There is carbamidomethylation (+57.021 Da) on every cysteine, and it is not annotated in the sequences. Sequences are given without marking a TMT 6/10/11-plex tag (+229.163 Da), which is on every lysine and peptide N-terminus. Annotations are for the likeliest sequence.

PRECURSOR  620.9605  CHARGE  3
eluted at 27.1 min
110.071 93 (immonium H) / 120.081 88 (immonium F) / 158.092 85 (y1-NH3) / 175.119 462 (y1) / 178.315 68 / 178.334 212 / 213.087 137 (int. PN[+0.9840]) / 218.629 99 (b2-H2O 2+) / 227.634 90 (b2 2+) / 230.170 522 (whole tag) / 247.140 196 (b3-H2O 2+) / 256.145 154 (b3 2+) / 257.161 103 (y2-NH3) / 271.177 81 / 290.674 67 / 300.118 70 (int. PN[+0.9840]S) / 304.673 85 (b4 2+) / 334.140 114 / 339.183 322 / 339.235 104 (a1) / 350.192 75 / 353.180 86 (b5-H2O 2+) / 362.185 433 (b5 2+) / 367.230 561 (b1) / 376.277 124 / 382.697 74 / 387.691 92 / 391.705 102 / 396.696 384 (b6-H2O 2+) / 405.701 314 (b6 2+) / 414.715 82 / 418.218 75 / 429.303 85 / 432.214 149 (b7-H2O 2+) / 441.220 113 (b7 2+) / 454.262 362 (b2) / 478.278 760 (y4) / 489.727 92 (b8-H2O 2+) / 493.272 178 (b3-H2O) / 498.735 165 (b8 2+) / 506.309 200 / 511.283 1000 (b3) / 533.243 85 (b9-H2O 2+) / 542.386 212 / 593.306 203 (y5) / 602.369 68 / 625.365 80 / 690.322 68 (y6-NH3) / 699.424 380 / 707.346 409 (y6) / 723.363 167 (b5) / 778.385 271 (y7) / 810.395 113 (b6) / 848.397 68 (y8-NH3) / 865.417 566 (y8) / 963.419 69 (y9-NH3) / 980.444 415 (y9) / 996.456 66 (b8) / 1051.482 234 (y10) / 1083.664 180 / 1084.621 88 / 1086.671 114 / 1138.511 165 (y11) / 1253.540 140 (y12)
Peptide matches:
1) HSGPN[+0.9840]SADSANDGFVR (0.99)
Mods: deamidation on N5; Molecular formula: C74[13C]4H118N23[15N]O29; Cleavages seen: 13 of 15; Precursor neutral mass: 1859.860 Da; Order not shown by the fragments: G13-V15

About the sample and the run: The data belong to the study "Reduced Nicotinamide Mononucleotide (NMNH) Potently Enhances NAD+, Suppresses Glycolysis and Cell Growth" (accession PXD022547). Species sampled: Homo sapiens. Experimental condition: material: cultured cells. The protease here was trypsin. MS2 spectra: HCD, acquired on Orbitrap Fusion Lumos.